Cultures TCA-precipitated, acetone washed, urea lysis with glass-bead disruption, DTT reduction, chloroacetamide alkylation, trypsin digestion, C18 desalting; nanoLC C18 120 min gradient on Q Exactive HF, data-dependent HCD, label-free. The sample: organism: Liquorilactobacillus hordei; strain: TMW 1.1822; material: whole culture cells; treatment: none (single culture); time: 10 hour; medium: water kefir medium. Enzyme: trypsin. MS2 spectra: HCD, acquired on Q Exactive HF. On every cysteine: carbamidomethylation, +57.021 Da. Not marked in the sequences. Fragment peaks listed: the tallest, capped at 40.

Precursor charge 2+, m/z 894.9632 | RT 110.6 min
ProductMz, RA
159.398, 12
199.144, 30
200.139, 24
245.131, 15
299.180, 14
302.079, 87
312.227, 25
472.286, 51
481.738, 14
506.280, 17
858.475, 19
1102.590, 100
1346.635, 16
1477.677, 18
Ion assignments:
472.286 → y4
858.475 → y8
1102.590 → y10
1346.635 → y12
1477.677 → y13
199.144 → b2
312.227 → b3
245.131 → internal LM
What it could be:
  VVLMDEPFSALDPISR [90%]
Modifications: none
Chemical formula: C80H129N19O25S
Calculated monoisotopic mass: 1787.9128 Da
Mass error: -0.5 ppm
Explained intensity: 62%
Bonds covered: 6 of 15
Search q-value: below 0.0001
Order not fixed by the main ion series: D5-E6, P7-F8, S9-D12, P13-R16